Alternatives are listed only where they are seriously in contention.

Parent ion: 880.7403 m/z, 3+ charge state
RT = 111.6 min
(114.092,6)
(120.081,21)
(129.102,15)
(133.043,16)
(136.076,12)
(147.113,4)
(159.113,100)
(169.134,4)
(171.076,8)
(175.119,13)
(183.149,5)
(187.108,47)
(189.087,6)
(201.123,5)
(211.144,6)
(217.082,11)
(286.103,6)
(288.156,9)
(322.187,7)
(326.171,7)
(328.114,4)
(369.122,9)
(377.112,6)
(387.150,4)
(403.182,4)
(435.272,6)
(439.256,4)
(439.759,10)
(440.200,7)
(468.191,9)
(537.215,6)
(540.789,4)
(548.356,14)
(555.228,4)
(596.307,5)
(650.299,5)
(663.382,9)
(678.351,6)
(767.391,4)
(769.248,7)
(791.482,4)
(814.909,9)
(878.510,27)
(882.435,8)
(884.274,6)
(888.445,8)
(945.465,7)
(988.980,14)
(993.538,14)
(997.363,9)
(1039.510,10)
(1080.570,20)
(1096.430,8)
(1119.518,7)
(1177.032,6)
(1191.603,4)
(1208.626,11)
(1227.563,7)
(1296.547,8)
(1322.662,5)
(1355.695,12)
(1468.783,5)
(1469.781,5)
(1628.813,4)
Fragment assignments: 175.119 (y1), 322.187 (y2), 435.272 (y3), 548.356 (y4), 663.382 (y5), 791.482 (y6), 878.510 (y7), 439.759 (y7(2+)), 993.538 (y8), 1080.570 (y9), 540.789 (y9(2+)), 1208.626 (y10), 1355.695 (y11), 678.351 (y11(2+)), 1468.783 (y12), 1628.813 (y13), 814.909 (y13(2+)), 888.445 (y14(2+)), 945.465 (y15(2+)), 988.980 (y16(2+)), 1039.510 (y17(2+)), 1119.518 (y18(2+)), 1177.032 (y19(2+)), 1227.563 (y20(2+)), 187.108 (b2), 288.156 (b3), 403.182 (b4), 1191.603 (y10-17), 596.307 (y10-17(2+)), 159.113 (a2), 171.076 (internal-TS-18), 189.087 (internal-TS), 201.123 (internal-VT), 217.082 (internal-TD), 377.112 (internal-TDC[Carbamidomethyl]), 120.081 (Imm-F), 133.043 (Imm-C(cam)), 1469.781 (y12 iso1)
Plausible peptides:
#1 SVTDC[Carbamidomethyl]TSNFC[Carbamidomethyl]LFQSN[Deamidated]SKDLLFR - firm, 99%
PTMs: carbamidomethylation on C5, carbamidomethylation on C10 and deamidation on N15
Formula: C113H174N30O39S2
Monoisotopic mass: 2639.1996 Da
Intensity explained: 74%
Backbone bonds with an ion: 20 of 21
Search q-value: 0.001
Precursor neutral mass: 2639.199 Da
Stretches of unproven order: S1-V2

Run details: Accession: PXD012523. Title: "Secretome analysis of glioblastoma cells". Sample origin: Homo sapiens. Conditions of this sample: strain: LN308 glioblastoma cell line; material: conditioned medium (secretome); medium: serum-free DMEM; extract: ethanol-precipitated proteins, tryptic digest. Proteins were proteolysed with trypsin. Spectra were acquired by HCD fragmentation; the instrument was Q Exactive.